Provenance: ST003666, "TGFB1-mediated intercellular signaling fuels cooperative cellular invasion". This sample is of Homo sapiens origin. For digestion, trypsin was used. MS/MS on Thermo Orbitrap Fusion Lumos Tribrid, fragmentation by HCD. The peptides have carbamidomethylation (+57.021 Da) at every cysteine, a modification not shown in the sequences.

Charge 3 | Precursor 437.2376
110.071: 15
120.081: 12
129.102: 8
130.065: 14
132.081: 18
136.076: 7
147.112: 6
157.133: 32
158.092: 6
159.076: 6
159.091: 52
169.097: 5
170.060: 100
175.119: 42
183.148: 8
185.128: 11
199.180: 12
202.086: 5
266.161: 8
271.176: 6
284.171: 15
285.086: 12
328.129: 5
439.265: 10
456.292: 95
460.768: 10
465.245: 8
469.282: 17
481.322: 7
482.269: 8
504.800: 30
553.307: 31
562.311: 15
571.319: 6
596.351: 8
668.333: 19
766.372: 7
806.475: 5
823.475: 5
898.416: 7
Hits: {"WDAPLRDPALR": "99%"}
Formula: C59H92N18O16; Source protein: Progranulin (GRN, P28799); Observed mass: 1308.691 Da
Labelled peaks:
110.071: 15 [?]
120.081: 12 [?]
129.102: 8 [?]
130.065: 14 [?]
132.081: 18 [?]
136.076: 7 [?]
147.112: 6 [?]
157.133: 32 [internal AL-CO]
158.092: 6 [y1-NH3]
159.076: 6 [?]
159.091: 52 [Imm-W]
169.097: 5 [internal AP]
170.060: 100 [?]
175.119: 42 [y1]
183.148: 8 [?]
185.128: 11 [internal AL]
199.180: 12 [?]
202.086: 5 [?]
266.161: 8 [?]
271.176: 6 [y2-NH3]
284.171: 15 [?]
285.086: 12 [?]
328.129: 5 [?]
439.265: 10 [y4-NH3]
456.292: 95 [y4]
460.768: 10 [y8-NH3(2+)]
465.245: 8 [?]
469.282: 17 [y8(2+)]
481.322: 7 [?]
482.269: 8 [internal PLRD]
504.800: 30 [y9(2+)]
553.307: 31 [y5-H2O]
562.311: 15 [y10(2+)]
571.319: 6 [y5]
596.351: 8 [?]
668.333: 19 [?]
766.372: 7 [?]
806.475: 5 [?]
823.475: 5 [y7-NH3]
898.416: 7 [?]